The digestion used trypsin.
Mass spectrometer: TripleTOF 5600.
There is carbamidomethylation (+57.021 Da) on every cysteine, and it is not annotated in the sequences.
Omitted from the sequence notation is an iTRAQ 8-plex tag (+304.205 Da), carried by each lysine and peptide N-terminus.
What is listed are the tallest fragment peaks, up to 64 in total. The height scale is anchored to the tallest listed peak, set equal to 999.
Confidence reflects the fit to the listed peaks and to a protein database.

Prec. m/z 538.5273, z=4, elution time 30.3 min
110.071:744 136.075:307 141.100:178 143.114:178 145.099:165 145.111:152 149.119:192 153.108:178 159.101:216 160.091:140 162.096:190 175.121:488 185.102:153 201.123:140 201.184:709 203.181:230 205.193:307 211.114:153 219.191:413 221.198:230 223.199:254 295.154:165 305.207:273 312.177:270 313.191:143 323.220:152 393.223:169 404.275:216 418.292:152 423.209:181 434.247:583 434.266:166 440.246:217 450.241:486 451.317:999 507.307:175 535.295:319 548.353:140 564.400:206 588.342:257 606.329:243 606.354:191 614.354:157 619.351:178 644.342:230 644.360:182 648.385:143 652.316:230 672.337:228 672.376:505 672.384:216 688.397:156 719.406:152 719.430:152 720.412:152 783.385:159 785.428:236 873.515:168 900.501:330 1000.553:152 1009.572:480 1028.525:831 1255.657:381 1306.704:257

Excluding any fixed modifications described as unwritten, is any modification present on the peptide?
Negative.

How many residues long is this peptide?
Length: 15 residues.

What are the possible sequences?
{"ETHLNELNIMDPQHR": "near certain"}

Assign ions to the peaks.
110.07: immonium H; 175.12: y1; 295.15: y2-NH3; 312.18: y2; 393.22: b4^2; 423.21: y3-NH3; 434.25: b1; 450.24: b5^2; 507.31: a2; 535.30: b2; 644.36: a3; 652.32: y5; 785.43: b4; 1028.53: b6; 1255.66: b8

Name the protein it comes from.
SAM and SH3 domain containing 3 (SASH3, A0ABI7W1P8), residues 345 to 359.

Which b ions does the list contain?
b1, b2, b4, b5, b6 and b8.

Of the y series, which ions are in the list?
y1, y2 and y5.

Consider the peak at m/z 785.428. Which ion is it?
Identity of m/z 785.428: b4 - the first 4 residues (ETHL), charge 1+.